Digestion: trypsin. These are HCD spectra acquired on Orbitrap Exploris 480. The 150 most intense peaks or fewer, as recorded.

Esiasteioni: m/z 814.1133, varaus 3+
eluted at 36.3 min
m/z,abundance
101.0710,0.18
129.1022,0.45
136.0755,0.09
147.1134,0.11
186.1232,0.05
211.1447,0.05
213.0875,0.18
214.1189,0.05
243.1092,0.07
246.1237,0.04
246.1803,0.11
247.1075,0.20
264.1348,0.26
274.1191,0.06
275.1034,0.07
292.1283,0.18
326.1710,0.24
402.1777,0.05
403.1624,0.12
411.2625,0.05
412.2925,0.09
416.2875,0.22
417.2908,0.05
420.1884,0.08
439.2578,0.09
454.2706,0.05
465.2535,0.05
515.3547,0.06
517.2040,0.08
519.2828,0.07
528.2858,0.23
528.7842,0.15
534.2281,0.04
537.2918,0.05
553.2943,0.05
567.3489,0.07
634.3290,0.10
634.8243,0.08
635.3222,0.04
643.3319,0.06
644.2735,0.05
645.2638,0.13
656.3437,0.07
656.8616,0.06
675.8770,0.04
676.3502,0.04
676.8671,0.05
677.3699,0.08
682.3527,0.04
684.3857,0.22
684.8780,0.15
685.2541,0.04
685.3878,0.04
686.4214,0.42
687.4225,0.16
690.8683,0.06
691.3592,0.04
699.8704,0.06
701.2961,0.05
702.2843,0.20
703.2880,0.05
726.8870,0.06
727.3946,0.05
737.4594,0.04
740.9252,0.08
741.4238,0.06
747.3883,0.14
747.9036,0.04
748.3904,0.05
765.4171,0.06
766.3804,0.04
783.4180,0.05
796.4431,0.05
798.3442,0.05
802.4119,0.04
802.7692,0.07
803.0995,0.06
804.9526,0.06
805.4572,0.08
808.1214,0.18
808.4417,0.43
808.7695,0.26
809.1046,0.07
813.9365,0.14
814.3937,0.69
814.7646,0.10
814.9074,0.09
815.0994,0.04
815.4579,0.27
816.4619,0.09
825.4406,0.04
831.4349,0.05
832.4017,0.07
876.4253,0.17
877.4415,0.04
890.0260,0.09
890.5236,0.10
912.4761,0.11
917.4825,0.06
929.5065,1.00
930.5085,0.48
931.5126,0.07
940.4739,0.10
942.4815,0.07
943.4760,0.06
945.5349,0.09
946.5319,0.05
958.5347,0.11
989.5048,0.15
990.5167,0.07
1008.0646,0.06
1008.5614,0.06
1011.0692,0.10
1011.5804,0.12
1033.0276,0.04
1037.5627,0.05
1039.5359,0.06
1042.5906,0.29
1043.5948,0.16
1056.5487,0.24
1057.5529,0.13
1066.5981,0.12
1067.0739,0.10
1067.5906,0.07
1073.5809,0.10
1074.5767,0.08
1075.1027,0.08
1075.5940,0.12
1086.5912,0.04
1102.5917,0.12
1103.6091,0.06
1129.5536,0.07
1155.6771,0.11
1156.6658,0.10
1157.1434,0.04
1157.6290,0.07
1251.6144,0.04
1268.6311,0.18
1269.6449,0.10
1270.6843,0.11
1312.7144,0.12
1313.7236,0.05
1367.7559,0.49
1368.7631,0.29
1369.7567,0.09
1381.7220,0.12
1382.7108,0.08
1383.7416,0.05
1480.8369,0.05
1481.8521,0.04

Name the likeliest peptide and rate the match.
* QYQNQGLKLPDLINEGNVGLVK, 99%

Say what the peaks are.
a1 101.0710 | y1-H2O 129.1022 | immonium Y 136.0755 | y1 147.1134 | int. NV-CO 186.1232 | int. LP 211.1447 | int. PD 213.0875 | int. NV 214.1189 | int. QN 243.1092 | y2 246.1803 | a2 264.1348 | b2-H2O 274.1191 | b2-NH3 275.1034 | b2 292.1283 | int. LPD 326.1710 | b3-H2O 402.1777 | b3-NH3 403.1624 | int. GLKL 412.2925 | y4 416.2875 | y4 isotope 417.2908 | b3 420.1884 | int. LPDL 439.2578 | y9++ 465.2535 | y5 515.3547 | b4-NH3 517.2040 | b9-H2O++ 528.2858 | b9-H2O++ isotope 528.7842 | b4 534.2281 | b9++ 537.2918 | b11-H2O++ 634.3290 | b11++ 643.3319 | b5-H2O 644.2735 | b5-NH3 645.2638 | y13-NH3++ 675.8770 | y13++ 684.3857 | y7 686.4214 | y7 isotope 687.4225 | b12-H2O++ 690.8683 | b12-NH3++ 691.3592 | b12++ 699.8704 | b6-H2O 701.2961 | b6-NH3 702.2843 | b6-NH3 isotope 703.2880 | y14++ 740.9252 | y14++ isotope 741.4238 | b13-NH3++ 747.9036 | p-NH3+++ 808.4417 | p-NH3+++ isotope 808.7695 | p-NH3+++ 2nd isotope 809.1046 | b7 832.4017 | y17++ 890.0260 | y17++ isotope 890.5236 | y9-NH3 912.4761 | y9 929.5065 | y9 isotope 930.5085 | y9 2nd isotope 931.5126 | b8-H2O 942.4815 | y18-NH3++ 945.5349 | y19++ 1011.0692 | y10 1042.5906 | y10 isotope 1043.5948 | b9-NH3 1056.5487 | b9-NH3 isotope 1057.5529 | y20-NH3++ 1066.5981 | b9 1073.5809 | b9 isotope 1074.5767 | y20++ 1075.1027 | y11 1155.6771 | b11-NH3 1268.6311 | b11-NH3 isotope 1269.6449 | y13 1367.7559 | y13 isotope 1368.7631 | y13 2nd isotope 1369.7567 | b12-NH3 1381.7220 | y14 1480.8369 | y14 isotope 1481.8521

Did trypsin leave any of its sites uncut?
1, C-terminal to K8.

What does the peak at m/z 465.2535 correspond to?
m/z 465.2535 is y9++: the last 9 residues (NEGNVGLVK), charge 2+.